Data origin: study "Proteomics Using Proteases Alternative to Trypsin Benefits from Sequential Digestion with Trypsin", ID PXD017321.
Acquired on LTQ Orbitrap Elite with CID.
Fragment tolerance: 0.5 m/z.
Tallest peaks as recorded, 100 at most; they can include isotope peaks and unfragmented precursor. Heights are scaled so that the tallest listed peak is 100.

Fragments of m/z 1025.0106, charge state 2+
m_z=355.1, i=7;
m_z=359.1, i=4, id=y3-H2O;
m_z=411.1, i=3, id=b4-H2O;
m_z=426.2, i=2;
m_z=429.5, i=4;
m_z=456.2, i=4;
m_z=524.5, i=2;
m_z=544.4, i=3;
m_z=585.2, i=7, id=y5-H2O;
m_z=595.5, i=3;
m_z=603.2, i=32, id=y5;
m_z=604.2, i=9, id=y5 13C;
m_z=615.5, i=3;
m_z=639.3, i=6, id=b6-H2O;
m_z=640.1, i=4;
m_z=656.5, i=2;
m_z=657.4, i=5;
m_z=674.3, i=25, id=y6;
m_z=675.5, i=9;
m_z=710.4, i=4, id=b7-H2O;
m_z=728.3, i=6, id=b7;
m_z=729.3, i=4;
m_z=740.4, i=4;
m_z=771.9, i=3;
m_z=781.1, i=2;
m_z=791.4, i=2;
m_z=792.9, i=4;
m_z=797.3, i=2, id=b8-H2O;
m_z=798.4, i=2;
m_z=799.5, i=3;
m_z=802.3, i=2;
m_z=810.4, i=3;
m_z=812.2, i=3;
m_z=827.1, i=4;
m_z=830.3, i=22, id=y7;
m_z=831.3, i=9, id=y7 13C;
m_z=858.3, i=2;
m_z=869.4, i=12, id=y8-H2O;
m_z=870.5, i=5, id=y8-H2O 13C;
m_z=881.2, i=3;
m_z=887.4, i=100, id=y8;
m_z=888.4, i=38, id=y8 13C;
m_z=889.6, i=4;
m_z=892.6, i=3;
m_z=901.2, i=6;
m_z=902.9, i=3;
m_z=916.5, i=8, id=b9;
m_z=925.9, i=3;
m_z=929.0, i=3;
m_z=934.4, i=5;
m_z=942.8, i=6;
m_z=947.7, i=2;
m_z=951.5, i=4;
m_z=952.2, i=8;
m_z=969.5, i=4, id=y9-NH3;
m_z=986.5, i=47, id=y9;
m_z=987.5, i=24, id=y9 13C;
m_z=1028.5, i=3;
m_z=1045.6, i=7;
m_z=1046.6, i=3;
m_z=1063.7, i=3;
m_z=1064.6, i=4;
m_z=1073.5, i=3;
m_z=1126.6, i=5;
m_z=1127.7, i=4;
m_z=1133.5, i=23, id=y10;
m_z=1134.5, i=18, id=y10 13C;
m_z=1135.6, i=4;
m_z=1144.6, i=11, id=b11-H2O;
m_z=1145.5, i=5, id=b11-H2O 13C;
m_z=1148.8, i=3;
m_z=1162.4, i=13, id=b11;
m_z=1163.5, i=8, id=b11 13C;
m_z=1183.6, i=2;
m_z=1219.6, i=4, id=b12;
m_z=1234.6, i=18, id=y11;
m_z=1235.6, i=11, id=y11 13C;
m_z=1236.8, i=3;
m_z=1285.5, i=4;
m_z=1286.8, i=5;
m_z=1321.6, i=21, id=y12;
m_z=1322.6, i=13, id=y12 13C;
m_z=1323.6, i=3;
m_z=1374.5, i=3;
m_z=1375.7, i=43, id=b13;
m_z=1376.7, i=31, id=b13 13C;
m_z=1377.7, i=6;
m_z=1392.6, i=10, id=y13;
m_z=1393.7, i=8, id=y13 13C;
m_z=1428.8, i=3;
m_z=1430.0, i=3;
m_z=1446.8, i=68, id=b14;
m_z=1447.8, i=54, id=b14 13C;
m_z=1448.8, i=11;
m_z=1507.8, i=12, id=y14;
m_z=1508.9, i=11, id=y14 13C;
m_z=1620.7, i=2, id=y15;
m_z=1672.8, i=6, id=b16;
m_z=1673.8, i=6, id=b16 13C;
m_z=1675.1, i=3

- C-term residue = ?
  Glutamate [E].

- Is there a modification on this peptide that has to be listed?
  No, none.

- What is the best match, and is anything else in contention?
  LDSLLDASTFVGRAPEQTE (very strong, 99%)

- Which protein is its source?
  Adenylosuccinate lyase (ade8, O60105), residues 437 to 455.

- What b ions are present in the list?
  b7, b9, b11, b12, b13, b14 and b16.

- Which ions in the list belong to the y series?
  y5, y6, y7, y8, y9, y10, y11, y12, y13, y14 and y15.